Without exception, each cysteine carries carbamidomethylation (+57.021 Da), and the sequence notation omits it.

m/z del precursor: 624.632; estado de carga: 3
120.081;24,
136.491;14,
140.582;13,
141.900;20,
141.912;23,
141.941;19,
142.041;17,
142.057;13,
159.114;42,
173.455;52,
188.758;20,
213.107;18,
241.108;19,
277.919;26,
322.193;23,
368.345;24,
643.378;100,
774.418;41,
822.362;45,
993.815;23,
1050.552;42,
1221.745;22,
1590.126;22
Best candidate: DR[+10.0083]DPEAQFEMPYVVR[+10.0083] 60%
What each peak is:
120.081;24 [immonium F],
136.491;14 [none],
140.582;13 [none],
141.900;20 [none],
141.912;23 [none],
141.941;19 [none],
142.041;17 [none],
142.057;13 [none],
159.114;42 [none],
173.455;52 [none],
188.758;20 [none],
213.107;18 [none],
241.108;19 [none],
277.919;26 [none],
322.193;23 [y5 2+],
368.345;24 [none],
643.378;100 [y5],
774.418;41 [y6],
822.362;45 [b7],
993.815;23 [none],
1050.552;42 [none],
1221.745;22 [none],
1590.126;22 [none]

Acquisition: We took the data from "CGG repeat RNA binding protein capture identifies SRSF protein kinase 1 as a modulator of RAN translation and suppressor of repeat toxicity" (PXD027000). The specimen is from Homo sapiens. Digestion of the proteins employed trypsin. Instrument and fragmentation method: Orbitrap Fusion, HCD.